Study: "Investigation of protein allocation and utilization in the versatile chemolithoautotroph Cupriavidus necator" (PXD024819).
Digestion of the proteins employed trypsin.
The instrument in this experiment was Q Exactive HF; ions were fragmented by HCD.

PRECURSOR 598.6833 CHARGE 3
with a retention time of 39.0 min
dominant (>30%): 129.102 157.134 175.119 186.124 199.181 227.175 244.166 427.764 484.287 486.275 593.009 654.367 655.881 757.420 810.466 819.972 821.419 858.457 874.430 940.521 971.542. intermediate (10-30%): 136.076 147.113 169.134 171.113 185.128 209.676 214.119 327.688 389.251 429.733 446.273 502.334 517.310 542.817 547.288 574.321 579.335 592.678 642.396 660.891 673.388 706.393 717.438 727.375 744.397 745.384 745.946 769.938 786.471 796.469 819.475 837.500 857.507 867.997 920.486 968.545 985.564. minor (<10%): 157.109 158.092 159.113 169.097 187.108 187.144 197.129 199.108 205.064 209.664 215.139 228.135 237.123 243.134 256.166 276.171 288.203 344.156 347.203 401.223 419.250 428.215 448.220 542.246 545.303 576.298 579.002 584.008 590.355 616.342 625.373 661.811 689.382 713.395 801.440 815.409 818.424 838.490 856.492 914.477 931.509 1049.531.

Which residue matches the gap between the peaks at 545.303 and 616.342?
Here the gap is 71.039, a match for alanine (A) with its residue mass of 71.037.

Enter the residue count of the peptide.
The peptide has 16 residues.

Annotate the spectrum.
655.881 -> y_12(2+), 593.009 -> parent-17(3+), 484.287 -> b_4, 175.119 -> y_1, 940.521 -> y_9, 810.466 -> b_15(2+), 819.972 -> y_15(2+) isotope, 427.764 -> b_7(2+), 819.475 -> y_15(2+), 517.310 -> b_9-17(2+), 745.946 -> b_14(2+), 727.375 -> y_7-17, 769.938 -> y_14(2+), 660.891 -> b_12(2+), 592.678 -> parent-18(3+), 837.500 -> b_7-17, 744.397 -> y_7, 717.438 -> b_13(2+), 158.092 -> y_1-17, 616.342 -> y_6, 157.109 -> y_1-18, 344.156 -> y_3-17, 545.303 -> y_5, 256.166 -> int(AAL), 713.395 -> y_13(2+), 625.373 -> b_11(2+), 419.250 -> b_7-17(2+)

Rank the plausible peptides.
RVLDTLRPVQAALGER
Est. probability: 0.99
Probable co-eluting peptide: FKGDVPTEVDGM[+15.9949]LTLR, 3+, precursor 598.64. Ions: 276.171 -> b_2, 288.203 -> y_2, 389.251 -> y_3, 448.220 -> b_4, 502.334 -> y_4, 547.288 -> b_5, 706.393 -> y_6, 745.384 -> b_7, 821.419 -> y_7, 874.430 -> b_8, 920.486 -> y_8, 1049.531 -> y_9